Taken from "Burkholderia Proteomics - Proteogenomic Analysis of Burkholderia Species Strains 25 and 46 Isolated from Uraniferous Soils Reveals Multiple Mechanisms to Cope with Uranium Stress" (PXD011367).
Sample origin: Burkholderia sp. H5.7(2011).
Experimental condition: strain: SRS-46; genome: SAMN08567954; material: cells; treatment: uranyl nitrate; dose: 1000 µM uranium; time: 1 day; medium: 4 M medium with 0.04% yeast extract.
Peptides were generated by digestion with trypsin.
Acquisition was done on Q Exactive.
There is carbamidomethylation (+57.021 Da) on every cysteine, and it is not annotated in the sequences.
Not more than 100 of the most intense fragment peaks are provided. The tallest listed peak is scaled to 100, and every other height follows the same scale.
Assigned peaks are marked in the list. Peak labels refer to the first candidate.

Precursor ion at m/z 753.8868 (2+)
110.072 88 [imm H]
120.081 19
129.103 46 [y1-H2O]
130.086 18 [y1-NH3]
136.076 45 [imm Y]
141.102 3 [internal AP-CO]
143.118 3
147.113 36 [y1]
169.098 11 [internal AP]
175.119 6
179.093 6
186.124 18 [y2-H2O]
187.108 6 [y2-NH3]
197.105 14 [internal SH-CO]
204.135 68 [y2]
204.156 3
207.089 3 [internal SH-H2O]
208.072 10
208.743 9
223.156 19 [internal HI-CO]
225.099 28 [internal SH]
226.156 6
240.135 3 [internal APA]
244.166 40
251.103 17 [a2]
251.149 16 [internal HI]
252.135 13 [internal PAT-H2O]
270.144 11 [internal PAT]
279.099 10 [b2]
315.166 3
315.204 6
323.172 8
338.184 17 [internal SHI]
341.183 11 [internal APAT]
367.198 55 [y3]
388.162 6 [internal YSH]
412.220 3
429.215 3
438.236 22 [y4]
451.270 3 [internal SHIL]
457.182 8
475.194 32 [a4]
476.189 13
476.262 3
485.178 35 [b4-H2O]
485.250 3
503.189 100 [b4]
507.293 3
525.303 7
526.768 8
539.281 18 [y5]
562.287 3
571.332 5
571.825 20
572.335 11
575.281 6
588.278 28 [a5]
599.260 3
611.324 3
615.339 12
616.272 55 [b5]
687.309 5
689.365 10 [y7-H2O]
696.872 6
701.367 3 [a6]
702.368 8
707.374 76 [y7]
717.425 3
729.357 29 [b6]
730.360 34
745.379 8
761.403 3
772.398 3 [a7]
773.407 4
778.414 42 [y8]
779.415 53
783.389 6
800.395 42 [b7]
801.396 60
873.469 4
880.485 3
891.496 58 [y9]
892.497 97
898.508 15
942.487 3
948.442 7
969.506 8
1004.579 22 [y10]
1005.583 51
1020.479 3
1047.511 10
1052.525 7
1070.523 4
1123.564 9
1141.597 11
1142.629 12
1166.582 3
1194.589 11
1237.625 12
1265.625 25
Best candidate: DYSHILAPATAYGK
Conf.: almost certain, 99%
Other contenders: none
Modifications: none; Formula: C69H103N17O21; Calculated mass: 1505.7514 Da; Mass error: +5.0 ppm; Explained intensity: 61%; Cleavages seen: 10 of 13; Order taken from the database: D1-Y2, S3-H4, P8-A9